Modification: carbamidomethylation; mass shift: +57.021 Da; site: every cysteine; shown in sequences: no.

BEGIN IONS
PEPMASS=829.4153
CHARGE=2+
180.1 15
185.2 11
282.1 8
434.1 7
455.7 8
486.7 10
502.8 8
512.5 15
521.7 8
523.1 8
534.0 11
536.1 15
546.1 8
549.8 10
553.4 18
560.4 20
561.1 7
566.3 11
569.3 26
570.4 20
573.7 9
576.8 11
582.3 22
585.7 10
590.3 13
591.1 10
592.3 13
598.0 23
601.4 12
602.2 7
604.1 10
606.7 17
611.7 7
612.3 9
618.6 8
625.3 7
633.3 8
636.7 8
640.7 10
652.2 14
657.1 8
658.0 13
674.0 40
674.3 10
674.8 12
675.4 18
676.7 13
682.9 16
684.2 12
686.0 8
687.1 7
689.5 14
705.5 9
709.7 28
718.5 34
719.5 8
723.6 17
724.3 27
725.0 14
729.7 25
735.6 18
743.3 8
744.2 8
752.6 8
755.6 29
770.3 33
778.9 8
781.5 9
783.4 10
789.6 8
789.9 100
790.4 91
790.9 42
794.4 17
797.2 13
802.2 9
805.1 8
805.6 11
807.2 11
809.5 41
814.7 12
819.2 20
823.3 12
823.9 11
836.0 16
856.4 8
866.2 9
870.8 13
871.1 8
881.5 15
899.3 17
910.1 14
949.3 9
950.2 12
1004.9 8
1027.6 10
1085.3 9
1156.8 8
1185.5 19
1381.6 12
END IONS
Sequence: VIIM(ox)TDADVDGSHIR - 90%
Chemical formula: C69H116N20O25S
Calculated monoisotopic mass: 1656.8141 Da
Precursor mass error: +1.2 ppm
Intensity explained: 7%
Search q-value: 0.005
Source protein: DNA topoisomerase (ATP-hydrolyzing) (Tery_3961, Q10XN8)
Taxon: Trichodesmium erythraeum
Neutral mass: 1656.816 Da
Assigned peaks: 569.3 -> y(5); 1185.5 -> y(11); 512.5 -> y(4); 689.5 -> b(6); 684.2 -> y(6); 185.2 -> a(2); 783.4 -> y(7); 686.0 -> b(13)++

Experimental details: The sample was taken from Trichodesmium erythraeum IMS101. Sample conditions: strain: IMS101. Proteins were proteolysed with trypsin. Data were collected on Orbitrap Fusion. MS2 resolution: low (0.5 m/z tolerance).